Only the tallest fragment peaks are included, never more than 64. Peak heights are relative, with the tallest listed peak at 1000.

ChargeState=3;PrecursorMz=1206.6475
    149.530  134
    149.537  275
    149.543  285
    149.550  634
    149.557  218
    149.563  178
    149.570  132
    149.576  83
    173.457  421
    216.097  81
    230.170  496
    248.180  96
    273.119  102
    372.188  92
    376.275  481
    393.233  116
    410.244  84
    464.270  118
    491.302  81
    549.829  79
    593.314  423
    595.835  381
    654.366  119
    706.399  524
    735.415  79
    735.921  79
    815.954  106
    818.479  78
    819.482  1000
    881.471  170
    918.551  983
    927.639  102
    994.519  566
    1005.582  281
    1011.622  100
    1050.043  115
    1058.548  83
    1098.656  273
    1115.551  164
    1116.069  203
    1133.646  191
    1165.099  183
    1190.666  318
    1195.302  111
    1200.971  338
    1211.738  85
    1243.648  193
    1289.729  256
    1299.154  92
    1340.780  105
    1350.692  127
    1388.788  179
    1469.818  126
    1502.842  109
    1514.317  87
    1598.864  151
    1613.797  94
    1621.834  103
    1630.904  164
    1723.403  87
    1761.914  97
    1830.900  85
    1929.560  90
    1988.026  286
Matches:
- (tmt)-YAELLVSQGVVNQPEYEEEISK(tmt)YDK(tmt): firm
PTMs: a TMT 6/10/11-plex tag on the N-terminus, a TMT 6/10/11-plex tag on K22 and a TMT 6/10/11-plex tag on K25; Elemental formula: C155[13C]12H260N33[15N]3O52; Calculated mass: 3616.9121 Da; Error: +2.4 ppm; Explained intensity: 68%; Bond coverage: 23 of 24; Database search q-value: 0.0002; Observed mass: 3616.921 Da
Fragment assignments: 376.275 -> y1+; 491.302 -> y2+; 654.366 -> y3+; 1011.622 -> y4+; 1098.656 -> y5+; 549.829 -> y5++; 1211.738 -> y6+; 1340.780 -> y7+; 1469.818 -> y8+; 735.415 -> y8++; 1598.864 -> y9+; 1761.914 -> y10+; 881.471 -> y10++; 1988.026 -> y12+; 994.519 -> y12++; 1058.548 -> y13++; 1165.099 -> y15++; 1350.692 -> y19++; 393.233 -> b1+; 464.270 -> b2+; 593.314 -> b3+; 706.399 -> b4+; 819.482 -> b5+; 918.551 -> b6+; 1005.582 -> b7+; 1133.646 -> b8+; 1190.666 -> b9+; 1289.729 -> b10+; 1388.788 -> b11+; 1502.842 -> b12+; 1630.904 -> b13+; 1621.834 -> b24++; 1050.043 -> y13-NH3++; 1200.971 -> p-NH3+++; 216.097 -> int. SQ; 273.119 -> int. SQG; 372.188 -> int. VSQG; 230.170 -> intact tag; 735.921 -> y8++ isotope

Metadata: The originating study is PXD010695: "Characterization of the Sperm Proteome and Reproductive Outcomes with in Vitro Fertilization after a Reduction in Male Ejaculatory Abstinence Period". Source organism: Homo sapiens. Digested with trypsin. Which instrument and fragmentation? Orbitrap Fusion and HCD.